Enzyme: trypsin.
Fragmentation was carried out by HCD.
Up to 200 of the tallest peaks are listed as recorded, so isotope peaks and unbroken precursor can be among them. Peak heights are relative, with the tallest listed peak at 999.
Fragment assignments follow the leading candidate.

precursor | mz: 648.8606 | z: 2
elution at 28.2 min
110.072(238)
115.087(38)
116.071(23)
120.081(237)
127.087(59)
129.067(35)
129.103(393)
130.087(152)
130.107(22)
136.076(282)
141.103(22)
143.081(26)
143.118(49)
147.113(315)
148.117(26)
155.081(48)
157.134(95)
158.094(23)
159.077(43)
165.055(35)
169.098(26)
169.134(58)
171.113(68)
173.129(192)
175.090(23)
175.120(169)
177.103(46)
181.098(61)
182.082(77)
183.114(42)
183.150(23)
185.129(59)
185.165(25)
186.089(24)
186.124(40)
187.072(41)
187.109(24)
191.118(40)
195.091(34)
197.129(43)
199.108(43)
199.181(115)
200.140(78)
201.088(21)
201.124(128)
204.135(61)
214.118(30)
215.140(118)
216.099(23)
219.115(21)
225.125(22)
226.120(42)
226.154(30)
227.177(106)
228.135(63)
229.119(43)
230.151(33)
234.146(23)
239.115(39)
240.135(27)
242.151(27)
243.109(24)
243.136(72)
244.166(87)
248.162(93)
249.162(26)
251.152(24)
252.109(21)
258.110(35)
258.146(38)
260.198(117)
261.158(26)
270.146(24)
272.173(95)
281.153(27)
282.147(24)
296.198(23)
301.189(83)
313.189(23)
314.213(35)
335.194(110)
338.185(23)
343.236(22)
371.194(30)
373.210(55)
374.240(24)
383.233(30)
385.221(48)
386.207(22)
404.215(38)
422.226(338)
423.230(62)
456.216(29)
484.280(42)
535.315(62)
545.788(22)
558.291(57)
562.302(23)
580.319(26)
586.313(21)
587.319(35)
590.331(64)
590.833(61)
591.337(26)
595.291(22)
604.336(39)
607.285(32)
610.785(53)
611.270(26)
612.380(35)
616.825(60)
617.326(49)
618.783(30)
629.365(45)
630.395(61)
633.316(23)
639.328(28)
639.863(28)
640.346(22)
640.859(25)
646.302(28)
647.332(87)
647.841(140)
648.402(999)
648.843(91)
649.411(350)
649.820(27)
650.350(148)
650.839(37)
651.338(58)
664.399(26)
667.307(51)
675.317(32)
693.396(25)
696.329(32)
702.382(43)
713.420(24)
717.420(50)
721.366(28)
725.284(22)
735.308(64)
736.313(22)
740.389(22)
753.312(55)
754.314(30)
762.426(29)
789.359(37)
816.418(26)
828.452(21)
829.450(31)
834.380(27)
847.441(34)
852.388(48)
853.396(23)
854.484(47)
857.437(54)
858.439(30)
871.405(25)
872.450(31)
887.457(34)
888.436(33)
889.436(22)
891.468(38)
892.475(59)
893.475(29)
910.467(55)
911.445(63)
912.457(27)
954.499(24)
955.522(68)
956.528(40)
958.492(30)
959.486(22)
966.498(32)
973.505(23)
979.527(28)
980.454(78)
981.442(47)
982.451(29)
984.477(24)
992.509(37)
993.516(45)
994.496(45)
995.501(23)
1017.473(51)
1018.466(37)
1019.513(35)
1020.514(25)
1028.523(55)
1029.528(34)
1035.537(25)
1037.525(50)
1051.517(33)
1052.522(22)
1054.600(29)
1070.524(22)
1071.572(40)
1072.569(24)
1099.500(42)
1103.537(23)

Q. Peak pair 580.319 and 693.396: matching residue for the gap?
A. Taking the difference yields 113.077, in agreement with leucine or isoleucine (L/I), residue mass 113.084.

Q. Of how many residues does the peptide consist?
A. The peptide is 11 residues long.

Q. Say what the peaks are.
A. y1 (147.113), y2 (260.198), y5 (604.336), y6 (717.420), y7 (854.484), y8 (955.522), y9 (1054.600), b2 (243.136), b5 (580.319), b6 (693.396), b9 (1037.525), y1-18 (129.103), y1-17 (130.087), y5-18 (586.313), b2-18 (225.125), b5-18 (562.302), b9-18 (1019.513), a2 (215.140), a3 (314.213), precursor-18^2 (639.863), precursor-17^2 (640.346), H immonium (110.072), y1-18 isotope (130.107), y1 isotope (148.117), y8 isotope (956.528), b9-18 isotope (1020.514)

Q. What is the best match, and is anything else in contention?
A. ELVTHIQTDIK
Probability: 99%

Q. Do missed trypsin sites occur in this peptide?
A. Count: 0.

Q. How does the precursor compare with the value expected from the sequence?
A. Using the theoretical m/z of 648.8615, one obtains an error of -1.4 ppm.

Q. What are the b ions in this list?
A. b2, b5, b6 and b9.